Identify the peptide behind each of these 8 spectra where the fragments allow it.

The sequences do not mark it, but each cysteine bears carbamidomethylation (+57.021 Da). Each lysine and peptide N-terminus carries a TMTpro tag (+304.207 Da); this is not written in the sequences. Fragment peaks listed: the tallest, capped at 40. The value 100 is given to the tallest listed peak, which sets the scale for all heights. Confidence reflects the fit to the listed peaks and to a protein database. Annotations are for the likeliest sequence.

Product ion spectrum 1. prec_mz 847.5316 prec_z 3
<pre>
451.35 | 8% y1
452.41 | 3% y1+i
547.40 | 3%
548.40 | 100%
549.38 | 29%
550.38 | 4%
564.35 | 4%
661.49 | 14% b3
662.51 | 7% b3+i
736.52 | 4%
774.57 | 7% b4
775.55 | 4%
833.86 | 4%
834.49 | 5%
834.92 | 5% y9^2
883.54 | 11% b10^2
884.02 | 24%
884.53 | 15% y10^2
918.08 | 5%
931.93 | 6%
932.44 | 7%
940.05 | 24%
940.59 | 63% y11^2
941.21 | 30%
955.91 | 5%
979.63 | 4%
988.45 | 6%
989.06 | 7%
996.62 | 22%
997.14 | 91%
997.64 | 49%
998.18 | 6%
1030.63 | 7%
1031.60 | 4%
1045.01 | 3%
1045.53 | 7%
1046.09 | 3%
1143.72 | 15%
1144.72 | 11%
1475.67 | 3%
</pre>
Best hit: VCPLVIKLFSPNIK - 0.90; alternatively VTIAQGGVLPNIQAVLLPK via the M+1 peak - 0.05
Different peptides fit this precursor.

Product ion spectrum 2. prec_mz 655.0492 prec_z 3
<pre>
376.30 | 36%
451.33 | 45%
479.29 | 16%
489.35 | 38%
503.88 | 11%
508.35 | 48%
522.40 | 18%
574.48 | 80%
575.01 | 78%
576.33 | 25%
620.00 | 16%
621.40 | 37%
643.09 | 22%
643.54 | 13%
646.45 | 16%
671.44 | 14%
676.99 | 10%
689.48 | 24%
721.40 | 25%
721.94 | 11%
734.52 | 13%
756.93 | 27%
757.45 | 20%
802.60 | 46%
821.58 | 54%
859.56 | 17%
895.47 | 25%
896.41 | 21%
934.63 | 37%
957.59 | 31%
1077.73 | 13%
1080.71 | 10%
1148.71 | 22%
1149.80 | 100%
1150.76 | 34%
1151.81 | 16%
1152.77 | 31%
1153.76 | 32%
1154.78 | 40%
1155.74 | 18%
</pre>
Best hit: no confident match

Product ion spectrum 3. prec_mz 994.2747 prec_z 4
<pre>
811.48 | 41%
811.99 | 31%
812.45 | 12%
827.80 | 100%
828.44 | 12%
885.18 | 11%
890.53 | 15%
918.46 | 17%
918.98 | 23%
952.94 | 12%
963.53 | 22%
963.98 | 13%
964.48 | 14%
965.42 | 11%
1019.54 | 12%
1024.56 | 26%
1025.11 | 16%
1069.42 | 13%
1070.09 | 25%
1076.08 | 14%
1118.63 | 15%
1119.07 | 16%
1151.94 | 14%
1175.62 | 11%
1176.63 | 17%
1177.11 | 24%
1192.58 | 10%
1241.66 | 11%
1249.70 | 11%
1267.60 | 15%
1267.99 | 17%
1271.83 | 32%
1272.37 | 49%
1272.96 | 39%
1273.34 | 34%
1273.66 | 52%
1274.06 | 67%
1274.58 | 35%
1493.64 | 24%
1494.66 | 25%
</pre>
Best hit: unknown

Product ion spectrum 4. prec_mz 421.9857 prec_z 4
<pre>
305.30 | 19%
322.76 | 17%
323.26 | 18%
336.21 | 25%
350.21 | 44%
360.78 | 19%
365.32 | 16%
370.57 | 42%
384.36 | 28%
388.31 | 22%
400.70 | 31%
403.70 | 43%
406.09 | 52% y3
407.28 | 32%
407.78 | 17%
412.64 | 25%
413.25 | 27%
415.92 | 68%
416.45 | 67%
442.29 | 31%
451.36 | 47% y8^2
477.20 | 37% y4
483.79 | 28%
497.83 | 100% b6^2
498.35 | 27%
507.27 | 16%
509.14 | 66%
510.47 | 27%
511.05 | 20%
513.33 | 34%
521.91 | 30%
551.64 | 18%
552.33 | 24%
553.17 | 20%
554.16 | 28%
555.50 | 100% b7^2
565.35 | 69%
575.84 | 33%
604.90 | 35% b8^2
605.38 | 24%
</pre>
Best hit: SHRVPLDVACAR - 0.45

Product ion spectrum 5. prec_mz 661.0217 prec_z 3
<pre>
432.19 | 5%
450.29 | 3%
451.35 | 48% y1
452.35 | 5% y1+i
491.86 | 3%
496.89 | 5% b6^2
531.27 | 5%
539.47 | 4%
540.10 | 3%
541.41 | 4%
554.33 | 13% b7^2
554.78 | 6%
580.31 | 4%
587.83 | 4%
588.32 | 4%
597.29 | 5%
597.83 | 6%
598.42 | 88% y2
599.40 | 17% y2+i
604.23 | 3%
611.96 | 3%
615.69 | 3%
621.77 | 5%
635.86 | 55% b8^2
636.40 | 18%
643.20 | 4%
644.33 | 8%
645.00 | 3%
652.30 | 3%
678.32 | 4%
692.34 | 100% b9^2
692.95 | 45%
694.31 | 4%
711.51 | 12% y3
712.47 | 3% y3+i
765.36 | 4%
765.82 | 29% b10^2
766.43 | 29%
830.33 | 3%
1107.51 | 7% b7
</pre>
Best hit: DPQFAEDYIFK - 0.95

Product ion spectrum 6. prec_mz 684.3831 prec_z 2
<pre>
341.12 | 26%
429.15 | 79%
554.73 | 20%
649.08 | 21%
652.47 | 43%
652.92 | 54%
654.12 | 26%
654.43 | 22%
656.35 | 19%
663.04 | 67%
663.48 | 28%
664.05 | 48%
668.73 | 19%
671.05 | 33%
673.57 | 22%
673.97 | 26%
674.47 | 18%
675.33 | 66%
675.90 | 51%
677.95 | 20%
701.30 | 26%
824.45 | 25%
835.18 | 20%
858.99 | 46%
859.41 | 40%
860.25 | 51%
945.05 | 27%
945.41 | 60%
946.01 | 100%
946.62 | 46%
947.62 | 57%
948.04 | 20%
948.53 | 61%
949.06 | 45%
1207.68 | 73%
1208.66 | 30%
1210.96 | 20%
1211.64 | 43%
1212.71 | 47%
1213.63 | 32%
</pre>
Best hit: no confident match

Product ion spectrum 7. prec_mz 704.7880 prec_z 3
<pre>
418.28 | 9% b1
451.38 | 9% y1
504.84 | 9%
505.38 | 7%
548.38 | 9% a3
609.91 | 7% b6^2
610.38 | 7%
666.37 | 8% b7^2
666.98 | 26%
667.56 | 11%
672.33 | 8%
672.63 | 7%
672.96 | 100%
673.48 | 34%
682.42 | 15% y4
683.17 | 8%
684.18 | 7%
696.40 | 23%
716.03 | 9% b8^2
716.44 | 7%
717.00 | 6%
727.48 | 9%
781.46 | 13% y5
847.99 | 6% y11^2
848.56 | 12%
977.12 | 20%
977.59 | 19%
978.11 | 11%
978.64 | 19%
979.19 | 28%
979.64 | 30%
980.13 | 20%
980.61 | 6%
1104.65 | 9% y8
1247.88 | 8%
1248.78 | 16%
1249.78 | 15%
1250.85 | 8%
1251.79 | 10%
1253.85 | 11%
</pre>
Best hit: IASKPIIVGSSK - 0.85

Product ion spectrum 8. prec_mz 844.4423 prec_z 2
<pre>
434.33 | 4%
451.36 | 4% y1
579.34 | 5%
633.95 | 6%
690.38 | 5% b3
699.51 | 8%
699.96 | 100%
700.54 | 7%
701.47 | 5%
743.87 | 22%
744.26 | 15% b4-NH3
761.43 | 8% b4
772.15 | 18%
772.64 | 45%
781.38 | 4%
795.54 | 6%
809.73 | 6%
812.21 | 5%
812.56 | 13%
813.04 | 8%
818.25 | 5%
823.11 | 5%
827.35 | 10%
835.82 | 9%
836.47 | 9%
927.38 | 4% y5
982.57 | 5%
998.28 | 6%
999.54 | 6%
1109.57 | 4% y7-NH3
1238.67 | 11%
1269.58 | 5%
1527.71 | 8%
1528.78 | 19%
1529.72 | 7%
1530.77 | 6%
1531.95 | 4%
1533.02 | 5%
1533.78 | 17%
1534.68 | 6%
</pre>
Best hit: EQQASMEEK - 0.55

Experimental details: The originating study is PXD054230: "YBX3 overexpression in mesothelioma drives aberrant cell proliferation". Sample from Homo sapiens. The study examines changes in RNA-binding proteins in malignant pleural mesothelioma using orthogonal organic phase separation (OOPS). Interfaces (RNA-bound proteins) and inputs (total proteome) of three patient-derived mesothelioma cell lines and healthy primary control cells grown under standard conditions were TMT-multiplexed and analysed, with each deposited result covering all cell lines. OOPS (AGPC phase partition) interfaces and inputs solubilised in RapiGest, reduced, alkylated, trypsin digested, TMTpro labelled, high-pH reverse-phase fractionated; nano-LC C18 on Orbitrap Eclipse, DDA with TMT MS2/MS3. Sample conditions: material: cultured cells; mixed conditions: mesothelioma patient-derived cell lines 7T, 8T, 13T and healthy primary control cells. Cleavage enzyme: trypsin. The fragments were produced by CID. Fragment tolerance: 0.5 m/z.